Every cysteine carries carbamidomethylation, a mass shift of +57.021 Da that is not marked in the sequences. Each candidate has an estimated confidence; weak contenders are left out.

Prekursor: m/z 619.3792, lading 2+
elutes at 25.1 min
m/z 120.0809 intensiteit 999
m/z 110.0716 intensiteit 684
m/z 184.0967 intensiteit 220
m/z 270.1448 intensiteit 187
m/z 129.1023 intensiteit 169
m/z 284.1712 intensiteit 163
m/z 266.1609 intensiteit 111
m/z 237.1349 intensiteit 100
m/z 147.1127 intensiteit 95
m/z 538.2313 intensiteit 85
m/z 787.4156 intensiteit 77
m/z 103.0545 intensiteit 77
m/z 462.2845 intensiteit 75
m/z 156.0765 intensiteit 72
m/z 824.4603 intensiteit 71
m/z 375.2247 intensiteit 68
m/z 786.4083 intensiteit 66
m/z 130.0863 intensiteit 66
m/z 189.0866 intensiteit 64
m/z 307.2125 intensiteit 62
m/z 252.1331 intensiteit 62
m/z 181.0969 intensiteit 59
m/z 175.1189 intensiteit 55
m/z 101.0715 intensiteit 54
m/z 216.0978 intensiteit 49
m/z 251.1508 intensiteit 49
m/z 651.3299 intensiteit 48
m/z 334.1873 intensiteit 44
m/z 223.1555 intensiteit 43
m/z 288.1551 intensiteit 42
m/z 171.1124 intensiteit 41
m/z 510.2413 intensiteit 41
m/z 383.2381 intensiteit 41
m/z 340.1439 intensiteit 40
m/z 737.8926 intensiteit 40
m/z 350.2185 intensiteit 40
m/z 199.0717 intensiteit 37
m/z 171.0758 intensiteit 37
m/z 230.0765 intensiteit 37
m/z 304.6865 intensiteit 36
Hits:
* TSVLHVLIK[+100.0160]K (prob. 90%)
PTMs: succinylation on K9
Formula: C57H100N14O16
Precursor error: -0.3 ppm
Intensity explained: 33%
Cleavages seen: 4 of 9
Protein match: Pyruvate dehydrogenase phosphatase regulatory subunit, mitochondrial (Pdpr, Q7TSQ8)
Organism: Mus musculus
Observed mass: 1236.744 Da
Interpreted peaks:
110.0716 → immonium H
270.1448 → b3-H2O
129.1023 → y1-H2O
147.1127 → y1
375.2247 → y2
130.0863 → y1-NH3
189.0866 → b2
288.1551 → b3
350.2185 → int(VLH)
171.0758 → b2-H2O

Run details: Species sampled: Mus musculus. Conditions of this sample: strain: C57BL/6; material: brain tissue; treatment: sham (saline injection); time: 3 days after surgery; extract: succinyllysine-enriched peptides. Proteolytic enzyme: trypsin. Run on Q Exactive HF, fragmented with HCD.